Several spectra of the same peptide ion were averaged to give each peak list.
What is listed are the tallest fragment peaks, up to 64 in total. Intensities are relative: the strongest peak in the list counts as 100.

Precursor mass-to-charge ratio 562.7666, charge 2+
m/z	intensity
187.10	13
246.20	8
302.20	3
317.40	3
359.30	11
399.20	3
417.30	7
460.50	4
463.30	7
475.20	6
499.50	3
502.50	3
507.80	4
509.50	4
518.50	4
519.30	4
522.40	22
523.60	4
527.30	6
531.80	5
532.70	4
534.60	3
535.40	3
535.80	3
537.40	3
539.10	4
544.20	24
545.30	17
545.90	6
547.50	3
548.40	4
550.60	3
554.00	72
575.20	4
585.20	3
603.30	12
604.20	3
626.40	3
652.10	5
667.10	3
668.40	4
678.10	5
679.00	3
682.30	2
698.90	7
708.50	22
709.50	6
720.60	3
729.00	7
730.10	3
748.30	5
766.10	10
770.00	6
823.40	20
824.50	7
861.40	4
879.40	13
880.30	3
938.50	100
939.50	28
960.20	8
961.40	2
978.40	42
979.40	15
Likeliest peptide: GEDDWYLVK (0.99)
Modified residues: none; Calculated mass: 1123.5186 Da; Explained intensity: 68%; Protein: Actin cytoskeleton-regulatory complex protein sla1 (sla1, O13736); Protein's organism: Schizosaccharomyces pombe; Order not fixed by the main ion series: G1-E2
Matched peaks:
* 246.20 = y2
* 359.30 = y3
* 522.40 = y4
* 708.50 = y5
* 823.40 = y6
* 938.50 = y7
* 187.10 = b2
* 302.20 = b3
* 417.30 = b4
* 603.30 = b5
* 879.40 = b7
* 978.40 = b8
* 399.20 = b4-H2O
* 585.20 = b5-H2O
* 748.30 = b6-H2O
* 861.40 = b7-H2O
* 575.20 = a5
* 554.00 = precursor-H2O^2+
* 523.60 = y4 isotope
* 604.20 = b5 isotope
* 709.50 = y5 isotope
* 824.50 = y6 isotope
* 880.30 = b7 isotope
* 939.50 = y7 isotope
* 979.40 = b8 isotope

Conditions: The analysed material came from Schizosaccharomyces pombe. The method of fragmentation was CID. Fragments were measured at unit resolution, so match them within 0.5 m/z.